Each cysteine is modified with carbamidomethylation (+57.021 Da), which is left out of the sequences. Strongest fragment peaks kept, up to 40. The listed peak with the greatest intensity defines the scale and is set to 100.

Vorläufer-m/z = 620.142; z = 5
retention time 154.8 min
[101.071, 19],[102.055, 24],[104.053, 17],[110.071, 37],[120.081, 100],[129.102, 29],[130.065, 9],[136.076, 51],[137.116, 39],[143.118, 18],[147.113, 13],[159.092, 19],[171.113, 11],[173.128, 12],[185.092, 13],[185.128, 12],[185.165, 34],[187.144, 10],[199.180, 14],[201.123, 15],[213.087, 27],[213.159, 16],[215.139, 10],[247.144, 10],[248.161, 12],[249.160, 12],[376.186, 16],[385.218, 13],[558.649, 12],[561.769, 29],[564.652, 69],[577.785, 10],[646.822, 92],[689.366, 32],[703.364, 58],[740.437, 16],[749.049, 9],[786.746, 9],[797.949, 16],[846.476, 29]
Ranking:
1. FGRFDREVDIGIPDATGRLEILQIHTK | good, 90%
PTMs: none; Theoretical neutral mass: 3095.6516 Da; Bonds covered: 10 of 26; Source protein: Transitional endoplasmic reticulum ATPase (VCP, P55072); Location: 360-386; Species: Homo sapiens; Measured neutral mass: 3095.674 Da; Stretches of unproven order: F1-D9, I10-G11, A15-E20, L22-I24
Peak annotations:
[101.071, 19] = immonium Q,[102.055, 24] = immonium E,[104.053, 17] = unassigned,[110.071, 37] = immonium H,[120.081, 100] = immonium F,[129.102, 29] = y(1)-H2O,[130.065, 9] = unassigned,[136.076, 51] = unassigned,[137.116, 39] = unassigned,[143.118, 18] = IG-CO internal,[147.113, 13] = y(1),[159.092, 19] = unassigned,[171.113, 11] = IG internal,[173.128, 12] = unassigned,[185.092, 13] = PD-CO internal,[185.128, 12] = unassigned,[185.165, 34] = unassigned,[187.144, 10] = unassigned,[199.180, 14] = unassigned,[201.123, 15] = unassigned,[213.087, 27] = PD internal,[213.159, 16] = unassigned,[215.139, 10] = unassigned,[247.144, 10] = unassigned,[248.161, 12] = y(2),[249.160, 12] = unassigned,[376.186, 16] = unassigned,[385.218, 13] = y(3),[558.649, 12] = unassigned,[561.769, 29] = b(9)++,[564.652, 69] = y(15)+++,[577.785, 10] = unassigned,[646.822, 92] = b(11)++,[689.366, 32] = unassigned,[703.364, 58] = b(12)++,[740.437, 16] = y(13)++,[749.049, 9] = b(20)+++,[786.746, 9] = b(21)+++,[797.949, 16] = y(14)++,[846.476, 29] = y(15)++

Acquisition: Sample origin: Homo sapiens. Recorded for this sample: material: prostate tissue (FFPE radical prostatectomy); extract: whole cell protein extract, SAX fractionated; method: Super-SILAC spike-in reference, Q Exactive. enzyme=trypsin. Fragmentation type: HCD.